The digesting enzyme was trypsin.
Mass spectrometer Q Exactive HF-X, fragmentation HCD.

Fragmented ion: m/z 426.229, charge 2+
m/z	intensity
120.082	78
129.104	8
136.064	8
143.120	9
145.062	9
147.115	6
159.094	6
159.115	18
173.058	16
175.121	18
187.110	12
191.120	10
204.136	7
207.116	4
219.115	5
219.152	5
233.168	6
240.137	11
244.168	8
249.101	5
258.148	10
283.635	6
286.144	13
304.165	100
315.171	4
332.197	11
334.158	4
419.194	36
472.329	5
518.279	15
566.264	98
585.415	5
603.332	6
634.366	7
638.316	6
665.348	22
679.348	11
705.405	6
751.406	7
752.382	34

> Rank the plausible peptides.
VSFWQGK
Probability: 0.99

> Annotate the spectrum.
147.12 (y1+) | 204.14 (y2+) | 332.20 (y3+) | 518.28 (y4+) | 665.35 (y5+) | 752.38 (y6+) | 187.11 (b2+) | 129.10 (y1-H2O+) | 315.17 (y3-NH3+) | 159.12 (a2+) | 120.08 (F immonium) | 159.09 (W immonium)
Looks chimeric with: DGLFDER (2+, m/z 426.20): 173.06 (b2+) | 175.12 (y1+) | 286.14 (b3+) | 304.17 (y2+) | 419.19 (y3+) | 566.26 (y4+) | 679.35 (y5+)